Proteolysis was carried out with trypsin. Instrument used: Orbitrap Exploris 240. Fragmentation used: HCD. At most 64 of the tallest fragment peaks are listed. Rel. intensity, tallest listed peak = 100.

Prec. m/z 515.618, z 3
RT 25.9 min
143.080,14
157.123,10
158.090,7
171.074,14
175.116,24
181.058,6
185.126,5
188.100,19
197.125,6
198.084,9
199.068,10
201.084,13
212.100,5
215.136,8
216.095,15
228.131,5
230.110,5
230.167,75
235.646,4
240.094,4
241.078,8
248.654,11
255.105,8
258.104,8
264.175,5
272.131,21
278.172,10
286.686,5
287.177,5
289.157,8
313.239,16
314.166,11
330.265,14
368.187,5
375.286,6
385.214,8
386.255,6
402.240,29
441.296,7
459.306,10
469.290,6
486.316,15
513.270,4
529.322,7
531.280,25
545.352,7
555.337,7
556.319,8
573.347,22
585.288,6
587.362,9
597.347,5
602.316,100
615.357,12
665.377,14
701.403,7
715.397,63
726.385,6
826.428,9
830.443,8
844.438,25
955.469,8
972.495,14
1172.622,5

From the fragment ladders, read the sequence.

A neutral mass of 1543.832 Da follows from the precursor at m/z 515.618 with charge 3+.

y series, read from the C-terminus, beginning at water plus a proton (19.018):
y1 175.116: +156.098 = R
y2 289.157: +114.041 = N
y3 402.240: +113.083 = L/I
y4 531.280: +129.040 = E
y5 602.316: +71.036 = A
y6 715.397: +113.081 = L/I
y7 844.438: +129.041 = E
y8 972.495: +128.057 = Q
MH+ exceeds the last y ion by 572.34, corresponding to a gap that this step does not resolve

Start at 1.007 (a proton) and follow the b series from the N-terminus:
b2 216.095: +215.088 = a gap consistent with N + T, or Q + S
b3 573.347: +357.252 = K(+229.16)
b4 701.403: +128.056 = Q
b5 830.443: +129.040 = E

Reading, N- to C-terminus: [gap 215.088]K(+229.16)QELAELNR (unresolved stretches are given as masses). L = Leu or Ile.

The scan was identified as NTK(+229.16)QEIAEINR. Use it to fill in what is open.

215.088 Da is NT, whose residues add up to 215.091.
The whole peptide comes to 1543.852 Da, against 1543.832 measured.

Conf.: very strong, 99%
Explained peaks:
602.316 y5
230.167 intact tag
715.397 y6
402.240 y3
531.280 y4
844.438 y7
175.116 y1
573.347 b3
272.131 y2-17
188.100 a2
486.316 internal K(+229.16)Q
216.095 b2
665.377 y9^2
972.495 y8
201.084 internal AE
615.357 internal K(+229.16)QE
314.166 internal EIA
459.306 internal TK(+229.16)
278.172 b3-18^2
199.068 b2-17
198.084 b2-18
587.362 internal TK(+229.16)Q
826.428 y7-18
258.104 internal QE
830.443 b5
289.157 y2
385.214 y3-17
556.319 b3-17
955.469 y8-17
545.352 a3
441.296 internal TK(+229.16)-18
158.090 y1-17
555.337 b3-18
701.403 b4
585.288 y5-17
228.131 internal IN
597.347 internal K(+229.16)QE-18
185.126 internal IA
230.110 internal QE-28
287.177 b3^2
513.270 y4-18
240.094 internal QE-18